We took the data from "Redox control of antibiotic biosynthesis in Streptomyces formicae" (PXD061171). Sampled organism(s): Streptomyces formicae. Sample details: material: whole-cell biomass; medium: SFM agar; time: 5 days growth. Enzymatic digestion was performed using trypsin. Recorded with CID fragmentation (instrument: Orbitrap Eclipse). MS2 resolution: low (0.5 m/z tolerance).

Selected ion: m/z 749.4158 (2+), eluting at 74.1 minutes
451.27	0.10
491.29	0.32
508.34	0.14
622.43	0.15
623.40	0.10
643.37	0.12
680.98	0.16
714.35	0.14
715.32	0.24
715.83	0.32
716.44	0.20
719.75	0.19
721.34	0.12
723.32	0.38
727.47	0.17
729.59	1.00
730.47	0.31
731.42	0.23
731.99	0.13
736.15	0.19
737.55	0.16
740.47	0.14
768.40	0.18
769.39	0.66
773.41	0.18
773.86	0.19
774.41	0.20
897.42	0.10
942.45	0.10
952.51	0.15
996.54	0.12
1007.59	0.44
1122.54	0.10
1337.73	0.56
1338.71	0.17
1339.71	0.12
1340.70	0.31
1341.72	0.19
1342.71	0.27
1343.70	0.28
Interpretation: [TMTpro]-ADYDAGVLTLR
Confidence: 0.99
Alternative assignments: none
Modified residues: a TMTpro tag on the N-terminus; Molecular formula: C60[13C]7H109N15[15N]2O21; Share of listed intensity explained: 34%; Bonds covered: 5 of 10; Residues whose order the peaks leave open: Y3-D4, A5-G6, L8-R11
Fragment assignments: [(729.59, "y7"), (769.39, "b4"), (1007.59, "y9"), (491.29, "b2"), (730.47, "y7 13C"), (740.47, "prec-H2O 2+"), (996.54, "b7"), (1122.54, "y10"), (897.42, "b6")]